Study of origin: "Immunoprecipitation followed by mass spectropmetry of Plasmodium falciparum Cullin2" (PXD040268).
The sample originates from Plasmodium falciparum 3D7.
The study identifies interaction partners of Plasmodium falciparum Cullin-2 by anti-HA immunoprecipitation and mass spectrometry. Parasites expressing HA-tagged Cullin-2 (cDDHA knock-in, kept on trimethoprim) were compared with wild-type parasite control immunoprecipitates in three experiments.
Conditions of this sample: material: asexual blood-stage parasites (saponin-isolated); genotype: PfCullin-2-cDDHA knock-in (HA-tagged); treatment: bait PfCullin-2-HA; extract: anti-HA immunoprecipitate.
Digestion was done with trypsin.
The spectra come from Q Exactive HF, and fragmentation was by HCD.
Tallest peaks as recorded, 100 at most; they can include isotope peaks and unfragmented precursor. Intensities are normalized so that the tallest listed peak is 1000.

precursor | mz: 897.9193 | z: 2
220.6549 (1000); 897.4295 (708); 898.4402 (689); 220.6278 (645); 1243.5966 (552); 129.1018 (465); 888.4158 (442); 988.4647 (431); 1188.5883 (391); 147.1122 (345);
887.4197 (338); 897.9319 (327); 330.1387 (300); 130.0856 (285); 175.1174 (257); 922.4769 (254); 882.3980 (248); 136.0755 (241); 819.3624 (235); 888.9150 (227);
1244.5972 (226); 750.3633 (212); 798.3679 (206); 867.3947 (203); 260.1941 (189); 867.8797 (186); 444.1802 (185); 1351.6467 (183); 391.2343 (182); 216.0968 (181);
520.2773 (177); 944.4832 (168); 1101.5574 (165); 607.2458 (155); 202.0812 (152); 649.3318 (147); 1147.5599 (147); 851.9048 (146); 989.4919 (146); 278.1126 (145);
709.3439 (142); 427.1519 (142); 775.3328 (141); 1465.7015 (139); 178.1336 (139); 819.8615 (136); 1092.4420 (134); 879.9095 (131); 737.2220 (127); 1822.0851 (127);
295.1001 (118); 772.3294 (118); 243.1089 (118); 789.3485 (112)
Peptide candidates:
1. NSQNYSLTHTEEMIK, confident
Modified residues: none | Calculated monoisotopic mass: 1793.8254 Da | Precursor mass error: -0.8 ppm | Explained intensity: 35% | Bond coverage: 12 of 14 | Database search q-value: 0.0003 | Protein: High molecular weight rhoptry protein 2 (RhopH2, C0H571) | Position in protein: 803-817 | Order not shown by the fragments: N1-S2, T10-E11
Identified fragments:
m/z 129.10: y1-H2O
m/z 130.09: y1-NH3
m/z 136.08: immonium Y
m/z 147.11: y1
m/z 202.08: b2
m/z 260.19: y2
m/z 330.14: b3
m/z 391.23: y3
m/z 427.15: b4-NH3
m/z 444.18: b4
m/z 520.28: y4
m/z 607.25: b5
m/z 750.36: y6
m/z 789.35: b7-H2O
m/z 887.42: y7
m/z 988.46: y8
m/z 1101.56: y9
m/z 1188.59: y10
m/z 1351.65: y11
m/z 1465.70: y12